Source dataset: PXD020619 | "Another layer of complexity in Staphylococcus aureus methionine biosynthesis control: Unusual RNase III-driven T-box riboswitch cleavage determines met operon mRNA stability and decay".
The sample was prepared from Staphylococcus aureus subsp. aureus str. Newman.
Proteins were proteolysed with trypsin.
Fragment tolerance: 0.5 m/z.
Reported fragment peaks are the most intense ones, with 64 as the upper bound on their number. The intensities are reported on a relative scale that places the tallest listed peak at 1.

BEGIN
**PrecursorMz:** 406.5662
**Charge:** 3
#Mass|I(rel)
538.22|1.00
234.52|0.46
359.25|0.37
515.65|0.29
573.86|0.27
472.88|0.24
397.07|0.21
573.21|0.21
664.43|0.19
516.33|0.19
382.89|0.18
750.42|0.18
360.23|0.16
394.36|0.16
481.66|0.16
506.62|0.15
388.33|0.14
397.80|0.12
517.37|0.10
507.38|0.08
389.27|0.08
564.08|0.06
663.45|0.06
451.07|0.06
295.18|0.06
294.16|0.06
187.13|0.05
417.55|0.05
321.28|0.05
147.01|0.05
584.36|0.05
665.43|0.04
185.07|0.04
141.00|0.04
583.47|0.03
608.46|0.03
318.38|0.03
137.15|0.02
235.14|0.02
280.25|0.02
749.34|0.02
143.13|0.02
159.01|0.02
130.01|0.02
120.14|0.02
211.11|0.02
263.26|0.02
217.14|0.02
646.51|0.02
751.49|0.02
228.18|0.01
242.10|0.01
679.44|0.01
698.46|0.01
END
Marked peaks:
* 185.07 = y1 +R[Label:13C(6)15N(4)]
* 321.28 = y2 +K[Label:13C(6)15N(2)]
* 583.47 = y4 +DF
* 481.66 = y7++ +QDK[Label:13C(6)15N(2)]
* 538.22 = y8++ +I
* 359.25 = y8+++
* 573.86 = y9++ +A
* 382.89 = y9+++
* 143.13 = b2 +AA
* 318.38 = b6++
* 750.42 = b7 +D
* 472.88 = y7-H2O++
* 234.52 = y3++ or y5-H2O+++
* 751.49 = b7 iso1
Peptide: AAIQDK[Label:13C(6)15N(2)]DFK[Label:13C(6)15N(2)]R[Label:13C(6)15N(4)]
Confidence: 99%
Chemical formula: C34[13C]18H86N8[15N]8O16
Calculated monoisotopic mass: 1216.6774 Da
Precursor mass error: -0.5 ppm
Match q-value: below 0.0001
Neutral mass: 1216.677 Da